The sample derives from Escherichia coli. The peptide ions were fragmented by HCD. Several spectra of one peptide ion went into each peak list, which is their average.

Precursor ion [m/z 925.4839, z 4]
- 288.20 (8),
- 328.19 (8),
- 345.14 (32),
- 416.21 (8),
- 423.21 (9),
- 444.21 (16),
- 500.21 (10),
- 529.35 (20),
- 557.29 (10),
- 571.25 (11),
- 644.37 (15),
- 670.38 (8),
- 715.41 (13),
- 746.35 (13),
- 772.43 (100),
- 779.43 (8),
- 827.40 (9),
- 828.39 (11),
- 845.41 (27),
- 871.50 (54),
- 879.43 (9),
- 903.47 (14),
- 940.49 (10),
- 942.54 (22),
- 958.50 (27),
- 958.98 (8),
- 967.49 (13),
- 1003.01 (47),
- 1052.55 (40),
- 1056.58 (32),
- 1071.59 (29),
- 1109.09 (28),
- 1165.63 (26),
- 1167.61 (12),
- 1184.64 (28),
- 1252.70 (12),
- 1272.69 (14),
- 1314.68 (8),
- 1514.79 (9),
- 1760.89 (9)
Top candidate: QYGPAASAVILPQLTSQNVTFDNVQNAVGADLQIR (0.90)
Modified residues: none
Elemental formula: C162H260N46O53
Matched intensity: 59%
Bonds covered: 14 of 34
From protein: Formate-dependent phosphoribosylglycinamide formyltransferase (purT, P33221)
Location: 317-351
Organism: Escherichia coli
Order not fixed by the main ion series: Q1-A8, P12-V19, T20-V24, L32-Q33, I34-R35
Peaks accounted for:
y7 772.43
y8 871.50
y10 1056.58
b11 1071.59
y11 1184.64
b9 845.41
b10 958.50
y9 942.54
y4 529.35
y5 644.37
b8 746.35
y6 715.41
y11-NH3 1167.61
b9-NH3 828.39
b6-NH3 571.25
b5-NH3 500.21
b10-H2O 940.49
b9-H2O 827.40
y16 1760.89
y24++ 1314.68
y2 288.20